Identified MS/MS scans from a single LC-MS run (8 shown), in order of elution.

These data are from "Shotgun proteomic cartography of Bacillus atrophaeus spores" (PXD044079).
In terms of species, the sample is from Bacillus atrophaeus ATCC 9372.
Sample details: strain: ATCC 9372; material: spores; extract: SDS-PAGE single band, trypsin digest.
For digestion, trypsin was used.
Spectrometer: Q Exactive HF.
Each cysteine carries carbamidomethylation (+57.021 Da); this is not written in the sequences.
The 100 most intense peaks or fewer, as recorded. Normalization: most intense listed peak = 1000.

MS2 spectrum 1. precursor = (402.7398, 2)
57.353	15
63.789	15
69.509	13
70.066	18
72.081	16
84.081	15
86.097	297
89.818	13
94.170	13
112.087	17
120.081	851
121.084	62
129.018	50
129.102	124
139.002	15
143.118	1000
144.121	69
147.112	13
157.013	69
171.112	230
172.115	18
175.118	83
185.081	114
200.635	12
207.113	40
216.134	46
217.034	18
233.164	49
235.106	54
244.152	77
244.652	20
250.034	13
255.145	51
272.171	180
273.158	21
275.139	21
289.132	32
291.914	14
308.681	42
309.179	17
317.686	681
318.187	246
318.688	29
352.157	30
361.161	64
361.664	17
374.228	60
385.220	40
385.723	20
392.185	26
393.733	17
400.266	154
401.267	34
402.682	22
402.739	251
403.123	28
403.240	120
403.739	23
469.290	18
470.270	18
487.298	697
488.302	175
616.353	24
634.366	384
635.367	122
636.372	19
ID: GLFSKPR
Confidence: confident
Fragment assignments: y1 (175.118); y2 (272.171); y3 (400.266); y4 (487.298); y4 2+ (244.152); y5 (634.366); y5 2+ (317.686); y6 2+ (374.228); b2 (171.112); y2-NH3 (255.145); y4-H2O (469.290); y4-NH3 (470.270); y5-H2O (616.353); y5-H2O 2+ (308.681); a2 (143.118); precursor-H2O 2+ (393.733); precursor 2+ (402.739); internal FS-CO (207.113); internal SK (216.134); internal FS (235.106); Imm-P (70.066); Imm-K-NH3 (84.081); Imm-L/I (86.097); Imm-R-NH3 (112.087); Imm-F (120.081); Imm-F isotope (121.084); a2 isotope (144.121); b2 isotope (172.115); y4 2+ isotope (244.652); y5-H2O 2+ isotope (309.179); y5 2+ isotope (318.187); y5 2+ 2nd isotope (318.688); y3 isotope (401.267); precursor 2+ isotope (403.240); precursor 2+ 2nd isotope (403.739); y4 isotope (488.302); y5 isotope (635.367); y5 2nd isotope (636.372)

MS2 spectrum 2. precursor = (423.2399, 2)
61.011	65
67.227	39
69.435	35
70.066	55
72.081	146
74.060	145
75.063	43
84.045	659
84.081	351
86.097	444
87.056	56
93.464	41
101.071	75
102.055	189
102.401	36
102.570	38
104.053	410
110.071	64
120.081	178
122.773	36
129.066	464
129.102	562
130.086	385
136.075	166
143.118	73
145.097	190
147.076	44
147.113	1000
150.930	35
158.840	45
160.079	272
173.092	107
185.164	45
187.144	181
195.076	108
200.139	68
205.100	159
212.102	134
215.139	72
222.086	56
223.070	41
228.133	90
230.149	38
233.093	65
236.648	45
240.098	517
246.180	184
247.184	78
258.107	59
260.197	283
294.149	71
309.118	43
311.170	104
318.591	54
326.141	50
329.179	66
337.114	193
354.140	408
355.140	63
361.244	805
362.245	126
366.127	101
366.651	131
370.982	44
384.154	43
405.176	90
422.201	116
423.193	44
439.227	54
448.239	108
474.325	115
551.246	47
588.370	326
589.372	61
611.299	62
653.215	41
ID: EQNITIK
Confidence: confident
Fragment assignments: y1 (147.113); y2 (260.197); y3 (361.244); y4 (474.325); y5 (588.370); b2 (258.107); y1-H2O (129.102); y1-NH3 (130.086); b2-H2O (240.098); b3-H2O (354.140); a1 (102.055); internal NIT-H2O (311.170); internal NIT (329.179); Imm-T (74.060); Imm-E-H2O (84.045); Imm-K-NH3 (84.081); Imm-L/I (86.097); Imm-N (87.056); Imm-Q (101.071); b3-H2O isotope (355.140); y3 isotope (362.245); y5 isotope (589.372)

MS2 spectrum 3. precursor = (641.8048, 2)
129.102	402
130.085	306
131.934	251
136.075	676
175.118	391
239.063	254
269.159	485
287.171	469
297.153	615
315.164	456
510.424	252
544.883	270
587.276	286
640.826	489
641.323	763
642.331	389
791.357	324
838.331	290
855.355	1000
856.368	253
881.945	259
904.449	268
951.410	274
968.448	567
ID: GGSIINTSSM(ox)SGR
Confidence: fairly confident
Fragment assignments: y1 (175.118); y8 (855.355); y9 (968.448); b4 (315.164); y8-NH3 (838.331); y9-CH4SO (904.449); y9-NH3 (951.410); b4-H2O (297.153); a4 (287.171)

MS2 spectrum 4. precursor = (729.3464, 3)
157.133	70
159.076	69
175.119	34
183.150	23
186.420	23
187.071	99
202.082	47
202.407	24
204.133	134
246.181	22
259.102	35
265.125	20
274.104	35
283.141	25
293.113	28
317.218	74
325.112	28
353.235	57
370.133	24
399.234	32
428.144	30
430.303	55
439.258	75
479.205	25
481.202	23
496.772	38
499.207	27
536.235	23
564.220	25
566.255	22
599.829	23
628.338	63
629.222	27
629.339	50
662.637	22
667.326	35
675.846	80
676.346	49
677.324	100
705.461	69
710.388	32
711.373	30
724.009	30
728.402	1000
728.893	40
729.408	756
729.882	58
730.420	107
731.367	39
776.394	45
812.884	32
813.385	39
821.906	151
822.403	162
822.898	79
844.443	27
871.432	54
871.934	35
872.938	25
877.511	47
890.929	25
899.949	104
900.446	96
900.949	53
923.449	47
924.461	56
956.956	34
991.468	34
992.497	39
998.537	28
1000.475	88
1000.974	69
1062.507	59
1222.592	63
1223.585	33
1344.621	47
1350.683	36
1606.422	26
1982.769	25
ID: ADSNGVYEKDDDGDFKLIGK
Confidence: confident
Fragment assignments: y2 (204.133); y3 (317.218); y4 (430.303); y6 (705.461); y6 2+ (353.235); y8 (877.511); y8 2+ (439.258); y9 2+ (496.772); y11 (1222.592); y12 (1350.683); y12 2+ (675.846); y14 2+ (821.906); y15 2+ (871.432); y16 2+ (899.949); y17 2+ (956.956); y18 2+ (1000.475); b2 (187.071); b3 (274.104); y12-NH3 2+ (667.326); y13-H2O 2+ (731.367); y14-H2O 2+ (812.884); y14-NH3 2+ (813.385); y16-H2O 2+ (890.929); y18-H2O 2+ (991.468); b4-H2O (370.133); b5-NH3 (428.144); a2 (159.076); internal SN (202.082); internal SNG (259.102); internal YE (293.113); internal YEKD (536.235); y12 2+ isotope (676.346); y14 2+ isotope (822.403); y14 2+ 2nd isotope (822.898); y15 2+ isotope (871.934); y16 2+ isotope (900.446); y16 2+ 2nd isotope (900.949); y18 2+ isotope (1000.974); y11 isotope (1223.585)

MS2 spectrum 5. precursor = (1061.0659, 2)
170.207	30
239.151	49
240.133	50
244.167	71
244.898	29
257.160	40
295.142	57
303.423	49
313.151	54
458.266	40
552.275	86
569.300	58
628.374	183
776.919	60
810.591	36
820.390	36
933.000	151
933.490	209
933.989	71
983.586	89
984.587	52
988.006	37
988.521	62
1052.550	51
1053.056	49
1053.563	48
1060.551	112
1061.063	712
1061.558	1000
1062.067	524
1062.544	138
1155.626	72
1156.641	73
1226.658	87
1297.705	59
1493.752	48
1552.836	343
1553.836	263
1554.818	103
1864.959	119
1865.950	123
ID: KQPSQPASAAGDIEIPVTGVR
Confidence: fairly confident
Fragment assignments: y6 (628.374); y9 (983.586); y11 (1155.626); y12 (1226.658); y13 (1297.705); y16 (1552.836); y16 2+ (776.919); y19 (1864.959); y19 2+ (933.000); b2 (257.160); b5 (569.300); b15 (1493.752); y20-H2O 2+ (988.006); y20-NH3 2+ (988.521); b2-H2O (239.151); b2-NH3 (240.133); b5-NH3 (552.275); precursor-NH3 2+ (1052.550); precursor 2+ (1061.063); internal QPS (313.151); y9 isotope (984.587); precursor-NH3 2+ isotope (1053.056); precursor-NH3 2+ 2nd isotope (1053.563); precursor 2+ isotope (1061.558); precursor 2+ 2nd isotope (1062.067); y16 isotope (1553.836); y19 isotope (1865.950)

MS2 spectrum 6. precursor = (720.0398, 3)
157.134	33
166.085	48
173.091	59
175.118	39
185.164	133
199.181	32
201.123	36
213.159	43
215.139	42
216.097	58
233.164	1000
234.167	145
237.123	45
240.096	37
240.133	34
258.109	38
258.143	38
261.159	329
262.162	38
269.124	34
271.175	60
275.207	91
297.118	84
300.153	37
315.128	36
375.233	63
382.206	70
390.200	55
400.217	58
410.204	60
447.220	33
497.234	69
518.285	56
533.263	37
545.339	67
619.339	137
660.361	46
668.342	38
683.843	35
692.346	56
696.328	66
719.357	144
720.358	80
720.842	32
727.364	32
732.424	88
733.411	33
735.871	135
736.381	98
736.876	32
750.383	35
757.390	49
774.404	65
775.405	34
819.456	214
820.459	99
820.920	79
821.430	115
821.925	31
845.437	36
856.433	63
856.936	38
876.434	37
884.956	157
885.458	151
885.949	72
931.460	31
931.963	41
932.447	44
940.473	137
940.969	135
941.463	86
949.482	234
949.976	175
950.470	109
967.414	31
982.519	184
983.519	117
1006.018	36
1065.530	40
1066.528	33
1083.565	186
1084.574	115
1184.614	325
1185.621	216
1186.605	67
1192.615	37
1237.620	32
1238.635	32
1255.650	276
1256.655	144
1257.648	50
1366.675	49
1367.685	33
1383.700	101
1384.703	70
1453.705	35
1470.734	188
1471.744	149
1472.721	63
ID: FLEGAGLSQATTYSLTNEKK
Confidence: confident
Fragment assignments: y2 (275.207); y5 (619.339); y6 (732.424); y7 (819.456); y8 (982.519); y9 (1083.565); y10 (1184.614); y11 (1255.650); y12 (1383.700); y13 (1470.734); y13 2+ (735.871); y15 2+ (820.920); y17 2+ (884.956); y18 2+ (949.482); y19 2+ (1006.018); b2 (261.159); b3 (390.200); b4 (447.220); y11-NH3 (1238.635); y12-NH3 (1366.675); y12-NH3 2+ (683.843); y13-NH3 (1453.705); y13-NH3 2+ (727.364); y17-NH3 2+ (876.434); y18-H2O 2+ (940.473); b8-H2O (757.390); a2 (233.164); internal AT (173.091); internal LS (201.123); internal LT (215.139); internal SQ (216.097); internal EGA-H2O (240.096); internal EK-H2O (240.133); internal EGA (258.109); internal EK (258.143); internal LEG (300.153); internal EGAG (315.128); internal LSQA (400.217); a2 isotope (234.167); b2 isotope (262.162); y7 isotope (820.459); y17 2+ isotope (885.458); y18-H2O 2+ isotope (940.969); y18-H2O 2+ 2nd isotope (941.463); y18 2+ isotope (949.976); y18 2+ 2nd isotope (950.470); y8 isotope (983.519); y9 isotope (1084.574); y10 isotope (1185.621); y11 isotope (1256.655); y11 2nd isotope (1257.648); y12-NH3 isotope (1367.685); y12 isotope (1384.703); y13 isotope (1471.744)

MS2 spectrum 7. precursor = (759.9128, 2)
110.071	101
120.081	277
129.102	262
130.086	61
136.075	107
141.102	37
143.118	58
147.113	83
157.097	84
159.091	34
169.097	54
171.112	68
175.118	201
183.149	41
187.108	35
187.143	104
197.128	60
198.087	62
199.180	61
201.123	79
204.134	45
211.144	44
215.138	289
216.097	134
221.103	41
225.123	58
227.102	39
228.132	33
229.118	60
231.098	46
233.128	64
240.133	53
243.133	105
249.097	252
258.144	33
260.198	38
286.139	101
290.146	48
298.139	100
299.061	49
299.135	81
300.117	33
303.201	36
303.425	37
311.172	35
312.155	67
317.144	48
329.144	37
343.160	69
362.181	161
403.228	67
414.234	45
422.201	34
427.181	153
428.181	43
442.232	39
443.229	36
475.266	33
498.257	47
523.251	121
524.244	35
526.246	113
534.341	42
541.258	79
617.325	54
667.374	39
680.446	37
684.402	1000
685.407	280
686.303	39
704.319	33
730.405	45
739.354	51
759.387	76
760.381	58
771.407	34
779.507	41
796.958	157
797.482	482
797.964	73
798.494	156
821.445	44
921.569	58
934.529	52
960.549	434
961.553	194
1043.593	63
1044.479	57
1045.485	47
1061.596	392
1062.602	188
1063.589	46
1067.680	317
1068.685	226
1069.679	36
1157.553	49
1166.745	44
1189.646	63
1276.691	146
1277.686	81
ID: ELSQTYLPALLDR
Confidence: confident
Fragment assignments: y1 (175.118); y2 (290.146); y3 (403.228); y6 (684.402); y7 (797.482); y8 (960.549); y9 (1061.596); y10 (1189.646); y11 (1276.691); b2 (243.133); y6-NH3 (667.374); y9-H2O (1043.593); b2-H2O (225.123); b3-H2O (312.155); b5-H2O (541.258); b6-H2O (704.319); a2 (215.138); internal PA-CO (141.102); internal PA (169.097); internal LP-CO (183.149); internal SQ-H2O (198.087); internal LS (201.123); internal LP (211.144); internal SQ (216.097); internal LD (229.118); internal SQT-H2O (299.135); internal SQT (317.144); Imm-Y (136.075); y6 isotope (685.407); y8 isotope (961.553); y9 isotope (1062.602); y11 isotope (1277.686)

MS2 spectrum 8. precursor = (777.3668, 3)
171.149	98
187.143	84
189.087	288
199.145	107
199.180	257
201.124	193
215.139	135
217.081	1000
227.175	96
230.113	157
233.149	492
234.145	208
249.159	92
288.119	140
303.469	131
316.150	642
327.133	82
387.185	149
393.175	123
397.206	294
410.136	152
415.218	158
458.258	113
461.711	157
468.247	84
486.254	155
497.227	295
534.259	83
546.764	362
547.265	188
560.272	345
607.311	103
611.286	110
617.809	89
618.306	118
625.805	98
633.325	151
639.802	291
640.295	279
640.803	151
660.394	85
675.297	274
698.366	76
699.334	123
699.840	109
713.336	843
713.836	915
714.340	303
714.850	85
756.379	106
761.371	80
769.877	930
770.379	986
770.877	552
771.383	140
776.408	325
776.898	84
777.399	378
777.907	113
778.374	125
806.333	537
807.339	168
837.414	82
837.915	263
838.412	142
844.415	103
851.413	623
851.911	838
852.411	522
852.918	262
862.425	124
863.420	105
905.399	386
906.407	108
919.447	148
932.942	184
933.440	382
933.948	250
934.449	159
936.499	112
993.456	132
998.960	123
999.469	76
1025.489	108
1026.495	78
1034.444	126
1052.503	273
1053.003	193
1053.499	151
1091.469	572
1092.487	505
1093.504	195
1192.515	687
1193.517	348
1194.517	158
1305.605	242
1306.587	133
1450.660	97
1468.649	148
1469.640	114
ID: SEVVAFTQYLTGEVMDYYSK
Confidence: confident
Fragment assignments: y2 (234.145); y3 (397.206); y4 (560.272); y5 (675.297); y6 (806.333); y7 (905.399); y8 (1034.444); y9 (1091.469); y10 (1192.515); y11 (1305.605); y12 (1468.649); b2 (217.081); b3 (316.150); b4 (415.218); b5 (486.254); b6 (633.325); b8 (862.425); b9 (1025.489); y12-H2O (1450.660); y17-H2O 2+ (998.960); b5-H2O (468.247); b8-H2O (844.415); a2 (189.087); a5 (458.258); internal TGE (288.119); internal TGEV (387.185); internal TQY (393.175); internal MDY (410.136); y6 isotope (807.339); y7 isotope (906.407); y17-H2O 2+ isotope (999.469); b9 isotope (1026.495); y10 isotope (1193.517); y10 2nd isotope (1194.517); y12 isotope (1469.640)